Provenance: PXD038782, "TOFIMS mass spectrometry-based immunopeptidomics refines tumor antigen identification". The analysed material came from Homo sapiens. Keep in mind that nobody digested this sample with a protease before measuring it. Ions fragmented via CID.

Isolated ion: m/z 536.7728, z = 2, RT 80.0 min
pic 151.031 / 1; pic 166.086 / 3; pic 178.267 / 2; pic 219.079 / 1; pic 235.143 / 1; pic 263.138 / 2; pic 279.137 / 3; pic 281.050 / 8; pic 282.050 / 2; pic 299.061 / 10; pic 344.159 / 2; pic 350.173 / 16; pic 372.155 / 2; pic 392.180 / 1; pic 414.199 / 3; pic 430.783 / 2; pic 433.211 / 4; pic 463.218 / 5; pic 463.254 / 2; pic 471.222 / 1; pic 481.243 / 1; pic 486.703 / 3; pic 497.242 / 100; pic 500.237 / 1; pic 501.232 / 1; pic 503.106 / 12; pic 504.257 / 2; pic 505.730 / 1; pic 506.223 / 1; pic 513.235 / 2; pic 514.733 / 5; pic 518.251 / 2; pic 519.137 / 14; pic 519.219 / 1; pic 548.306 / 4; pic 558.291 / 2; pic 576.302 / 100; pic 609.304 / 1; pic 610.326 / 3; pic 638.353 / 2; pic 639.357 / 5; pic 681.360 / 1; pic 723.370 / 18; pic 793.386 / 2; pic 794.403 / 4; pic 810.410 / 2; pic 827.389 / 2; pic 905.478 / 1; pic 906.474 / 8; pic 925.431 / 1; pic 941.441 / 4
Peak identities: 279.137 = y2 +M[Oxidation]L, 350.173 = y3 +A, 497.242 = y4 +F, 610.326 = y5 +I, 681.360 = y6 +A, 810.410 = y7 +E, 263.138 = b2 +VY, 392.180 = b3 +E, 463.218 = b4 +A, 576.302 = b5 +I, 723.370 = b6 +F, 794.403 = b7 +A, 941.441 = b8 +M[Oxidation], 558.291 = b5-H2O, 235.143 = a2, 548.306 = a5, 219.079 = int. AM[Oxidation]
Best candidate: VYEAIFAM[Oxidation]L (confidence 99%)
Modifications: oxidation on M8; Theoretical neutral mass: 1071.5311 Da; Intensity explained: 71%; Backbone bonds with an ion: 7 of 8; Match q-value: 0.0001